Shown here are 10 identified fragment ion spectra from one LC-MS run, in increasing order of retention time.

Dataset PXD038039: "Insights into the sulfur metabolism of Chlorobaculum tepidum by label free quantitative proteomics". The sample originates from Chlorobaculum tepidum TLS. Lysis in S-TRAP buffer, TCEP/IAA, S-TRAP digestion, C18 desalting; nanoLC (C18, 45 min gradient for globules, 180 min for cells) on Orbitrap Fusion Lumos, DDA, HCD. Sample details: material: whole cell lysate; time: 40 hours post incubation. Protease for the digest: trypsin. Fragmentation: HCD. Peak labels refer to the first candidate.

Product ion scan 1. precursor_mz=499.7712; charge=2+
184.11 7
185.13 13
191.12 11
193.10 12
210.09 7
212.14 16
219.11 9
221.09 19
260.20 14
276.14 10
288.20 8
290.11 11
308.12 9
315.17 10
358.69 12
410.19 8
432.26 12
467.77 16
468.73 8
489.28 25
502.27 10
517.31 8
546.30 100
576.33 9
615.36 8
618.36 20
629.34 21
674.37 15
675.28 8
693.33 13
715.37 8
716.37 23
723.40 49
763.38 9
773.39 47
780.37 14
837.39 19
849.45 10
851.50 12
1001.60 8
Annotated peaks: 723.40 -> y6, 212.14 -> b2-CH4SO, 467.77 -> parent-CH4SO²⁺, 260.20 -> y2, 851.50 -> y7, 276.14 -> b2, 576.33 -> y5
ID: M(+15.99)KFNTTIK (highly likely)

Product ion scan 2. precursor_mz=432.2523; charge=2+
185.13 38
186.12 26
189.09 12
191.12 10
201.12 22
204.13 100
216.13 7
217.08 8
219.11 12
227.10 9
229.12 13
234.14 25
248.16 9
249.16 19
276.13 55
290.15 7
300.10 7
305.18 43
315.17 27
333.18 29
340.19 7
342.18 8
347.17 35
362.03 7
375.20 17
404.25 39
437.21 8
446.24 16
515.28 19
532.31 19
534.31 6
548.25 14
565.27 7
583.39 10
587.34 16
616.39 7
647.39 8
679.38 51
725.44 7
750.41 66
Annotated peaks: 750.41 -> y7, 679.38 -> y6, 305.18 -> y3, 404.25 -> y4, 185.13 -> b2, 347.17 -> int. AFQ, 234.14 -> y2, 532.31 -> y5, 515.28 -> y5-NH3, 375.20 -> int. FQV, 446.24 -> int. AFQV, 340.19 -> y6²⁺, 216.13 -> y2-H2O
ID: IAFQVASK (almost certain)

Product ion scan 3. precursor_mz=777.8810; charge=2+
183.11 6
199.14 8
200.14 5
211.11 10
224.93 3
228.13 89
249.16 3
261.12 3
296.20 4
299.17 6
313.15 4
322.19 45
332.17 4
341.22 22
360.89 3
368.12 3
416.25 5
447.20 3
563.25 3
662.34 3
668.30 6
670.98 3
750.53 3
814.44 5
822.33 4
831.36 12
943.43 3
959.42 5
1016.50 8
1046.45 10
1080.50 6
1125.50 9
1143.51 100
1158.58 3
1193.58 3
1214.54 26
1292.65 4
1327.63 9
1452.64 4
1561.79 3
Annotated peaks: 1143.51 -> y10, 228.13 -> b2, 322.19 -> y2, 1214.54 -> y11, 341.22 -> b3, 831.36 -> y7, 211.11 -> b2-NH3, 1046.45 -> y9, 1125.50 -> y10-H2O, 1327.63 -> y12, 668.30 -> y6, 299.17 -> int. NIA, 200.14 -> a2, 959.42 -> y8, 313.15 -> int. PSQ, 563.25 -> int. PSQYS
ID: INIAPSQYSSGDFR (almost certain)

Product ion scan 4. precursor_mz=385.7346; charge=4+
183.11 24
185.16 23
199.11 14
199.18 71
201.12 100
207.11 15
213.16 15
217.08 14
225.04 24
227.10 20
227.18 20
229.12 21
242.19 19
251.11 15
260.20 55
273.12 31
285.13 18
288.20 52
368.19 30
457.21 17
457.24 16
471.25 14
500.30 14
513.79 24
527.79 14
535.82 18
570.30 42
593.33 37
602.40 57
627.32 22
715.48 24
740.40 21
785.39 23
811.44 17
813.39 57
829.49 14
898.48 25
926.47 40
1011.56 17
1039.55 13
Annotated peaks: 199.18 -> a2, 260.20 -> y2, 593.33 -> y11²⁺, 227.18 -> b2, 242.19 -> y2-H2O, 535.82 -> y10²⁺, 457.21 -> int. DRNA, 500.30 -> y9²⁺, 829.49 -> y7
ID: LLKDAGIDRNAILK (highly likely)

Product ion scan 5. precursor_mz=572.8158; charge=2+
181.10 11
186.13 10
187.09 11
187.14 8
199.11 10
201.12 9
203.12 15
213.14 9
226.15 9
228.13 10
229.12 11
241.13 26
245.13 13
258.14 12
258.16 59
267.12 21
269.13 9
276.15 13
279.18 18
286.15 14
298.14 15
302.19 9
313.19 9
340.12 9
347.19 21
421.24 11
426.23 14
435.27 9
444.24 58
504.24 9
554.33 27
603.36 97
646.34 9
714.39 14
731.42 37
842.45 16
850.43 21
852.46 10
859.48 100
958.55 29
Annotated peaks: 859.48 -> y7, 603.36 -> y5, 258.16 -> a2, 731.42 -> y6, 958.55 -> y8, 842.45 -> y7-NH3, 714.39 -> y6-NH3, 286.15 -> b2, 228.13 -> int. VQ, 302.19 -> y5²⁺, 435.27 -> y3
ID: WVQQPALFR (almost certain)

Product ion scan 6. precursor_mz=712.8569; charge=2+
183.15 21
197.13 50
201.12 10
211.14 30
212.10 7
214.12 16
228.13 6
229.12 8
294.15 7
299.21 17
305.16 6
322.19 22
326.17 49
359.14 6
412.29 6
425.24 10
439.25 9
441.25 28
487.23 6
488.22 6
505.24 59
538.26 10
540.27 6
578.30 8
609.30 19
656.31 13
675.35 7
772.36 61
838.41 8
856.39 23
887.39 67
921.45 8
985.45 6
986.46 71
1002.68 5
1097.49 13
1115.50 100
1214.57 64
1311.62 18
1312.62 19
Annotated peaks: 1115.50 -> y9, 986.46 -> y8, 887.39 -> y7, 1214.57 -> y10, 772.36 -> y6, 197.13 -> int. PV, 326.17 -> int. PVE, 211.14 -> b2, 322.19 -> y2, 183.15 -> a2, 1312.62 -> y11 M+1, 609.30 -> y5, 1311.62 -> y11, 1097.49 -> y9-H2O, 656.31 -> y11²⁺, 201.12 -> int. VE-CO, 425.24 -> int. PVEV, 538.26 -> y4, 439.25 -> b4, 229.12 -> int. VE, 540.27 -> int. PVEVD, 305.16 -> y2-NH3
ID: IPVEVDYASEFR (almost certain)
Probable co-eluting peptide: VGGLLM(+15.99)YGIPNM(+15.99)K (2+, m/z 712.86): 214.12 -> b3, 294.15 -> y2, 505.24 -> y4, 675.35 -> y6, 838.41 -> y7, 985.45 -> y8

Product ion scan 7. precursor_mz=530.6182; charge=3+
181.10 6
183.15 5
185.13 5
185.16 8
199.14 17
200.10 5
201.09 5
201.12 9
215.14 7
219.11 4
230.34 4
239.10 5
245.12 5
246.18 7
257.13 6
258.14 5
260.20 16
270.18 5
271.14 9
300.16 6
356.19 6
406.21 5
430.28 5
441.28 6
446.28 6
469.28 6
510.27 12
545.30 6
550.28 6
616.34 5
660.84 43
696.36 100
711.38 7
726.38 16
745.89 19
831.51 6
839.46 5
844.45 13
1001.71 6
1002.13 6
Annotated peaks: 696.36 -> y11²⁺, 660.84 -> y10²⁺, 745.89 -> y12²⁺, 199.14 -> b2, 510.27 -> y4, 245.12 -> y2-NH3, 270.18 -> b3
ID: VVAPLREWEFTSR (highly likely)

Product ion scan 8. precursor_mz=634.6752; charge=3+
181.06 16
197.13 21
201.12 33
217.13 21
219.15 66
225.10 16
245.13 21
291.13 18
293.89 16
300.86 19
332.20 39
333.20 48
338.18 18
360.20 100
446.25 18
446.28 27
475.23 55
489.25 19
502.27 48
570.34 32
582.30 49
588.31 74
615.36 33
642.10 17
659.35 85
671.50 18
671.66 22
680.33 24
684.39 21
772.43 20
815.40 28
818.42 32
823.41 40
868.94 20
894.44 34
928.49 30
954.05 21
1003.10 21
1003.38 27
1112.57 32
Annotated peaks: 360.20 -> y4, 659.35 -> y7, 588.31 -> y6, 219.15 -> a2, 475.23 -> y5, 1112.57 -> b11-H2O, 928.49 -> b9, 815.40 -> b8, 772.43 -> y8
ID: FVSSSHGLLTTLALDGAGR (highly likely)

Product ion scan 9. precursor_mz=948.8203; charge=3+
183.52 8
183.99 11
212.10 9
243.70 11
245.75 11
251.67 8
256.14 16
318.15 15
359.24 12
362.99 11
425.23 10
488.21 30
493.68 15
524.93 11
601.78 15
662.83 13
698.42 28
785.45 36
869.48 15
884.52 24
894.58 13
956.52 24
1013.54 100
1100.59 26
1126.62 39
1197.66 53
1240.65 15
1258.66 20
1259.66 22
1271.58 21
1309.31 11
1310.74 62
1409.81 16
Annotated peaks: 785.45 -> y7, 488.21 -> b5-H2O, 698.42 -> y6, 1100.59 -> y10, 884.52 -> y8, 1259.66 -> y12 M+1, 1271.58 -> b12-H2O, 1258.66 -> y12, 869.48 -> y17-H2O²⁺, 318.15 -> b3, 1240.65 -> y12-H2O, 359.24 -> y3
ID: M(+15.99)GITSPM(+15.99)QPNLSIALGTSEVSPLELAR (highly likely)

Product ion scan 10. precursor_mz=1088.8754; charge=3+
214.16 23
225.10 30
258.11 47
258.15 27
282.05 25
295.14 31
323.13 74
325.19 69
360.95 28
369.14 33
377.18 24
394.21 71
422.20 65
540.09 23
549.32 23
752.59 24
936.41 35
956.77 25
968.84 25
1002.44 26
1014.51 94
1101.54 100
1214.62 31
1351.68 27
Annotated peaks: 1101.54 -> y11, 1014.51 -> y10, 323.13 -> b3, 394.21 -> a4, 325.19 -> int. PVQ, 422.20 -> b4, 258.11 -> int. QE, 936.41 -> b8, 1214.62 -> y12, 295.14 -> a3, 1351.68 -> y13, 258.15 -> y2-H2O
ID: (-17.03)-QNPVQEQEYLLDLFVNHISPGVDDAALEK (highly likely)